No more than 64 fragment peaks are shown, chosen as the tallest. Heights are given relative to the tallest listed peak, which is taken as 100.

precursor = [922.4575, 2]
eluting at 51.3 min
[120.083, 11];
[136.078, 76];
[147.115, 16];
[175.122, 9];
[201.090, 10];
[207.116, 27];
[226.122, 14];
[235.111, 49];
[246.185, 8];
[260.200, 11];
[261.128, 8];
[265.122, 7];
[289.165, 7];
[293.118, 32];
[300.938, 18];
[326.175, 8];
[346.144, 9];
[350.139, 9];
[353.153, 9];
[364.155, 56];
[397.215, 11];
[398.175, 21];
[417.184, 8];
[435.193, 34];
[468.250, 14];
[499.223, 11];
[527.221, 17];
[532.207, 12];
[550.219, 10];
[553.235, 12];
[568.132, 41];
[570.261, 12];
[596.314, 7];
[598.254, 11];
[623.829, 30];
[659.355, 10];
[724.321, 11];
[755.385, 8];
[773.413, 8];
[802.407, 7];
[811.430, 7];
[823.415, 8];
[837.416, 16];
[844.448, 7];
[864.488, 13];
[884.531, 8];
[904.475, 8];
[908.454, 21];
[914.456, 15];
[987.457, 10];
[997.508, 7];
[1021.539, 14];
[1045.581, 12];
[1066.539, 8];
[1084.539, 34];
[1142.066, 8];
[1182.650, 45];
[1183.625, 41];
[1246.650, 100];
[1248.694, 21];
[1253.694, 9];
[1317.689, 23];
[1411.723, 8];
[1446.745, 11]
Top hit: YAYEAPQLALM[+15.9949]DSDLK
ID confidence: 0.99
Modifications: oxidation on M11
Elemental formula: C82H126N18O28S
Calculated monoisotopic mass: 1842.8710 Da
Mass error: +16.0 ppm
Intensity explained: 57%
Bonds covered: 10 of 15
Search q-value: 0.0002
From protein: Formate acetyltransferase (pflB, A0AAW9KBM5)
Location: 493-508
Species: Carnobacterium maltaromaticum
Order taken from the database: Y1-A2, P6-Q7, M11-D14
Labelled peaks: 147.115 = y1 +K, 260.200 = y2 +L, 724.321 = y6, 837.416 = y7 +L, 908.454 = y8 +A, 1021.539 = y9 +L, 1246.650 = y11 +PQ, 623.829 = y11++, 1317.689 = y12 +A, 659.355 = y12++, 1446.745 = y13 +E, 235.111 = b2 +YA, 398.175 = b3 +Y, 527.221 = b4 +E, 598.254 = b5 +A, 773.413 = y7-CH4SO, 844.448 = y8-CH4SO, 1182.650 = y11-CH4SO, 1253.694 = y12-CH4SO, 207.116 = a2, 499.223 = a4, 570.261 = a5, 346.144 = internal-AYE-H2O, 364.155 = internal-AYE, 435.193 = internal-AYEA, 136.078 = imm(Y)

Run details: The sample: material: bacterial cells; medium: meat simulation medium; time: exponential growth phase. Protease used: trypsin. The spectra come from Q Exactive HF-X, and fragmentation was by HCD.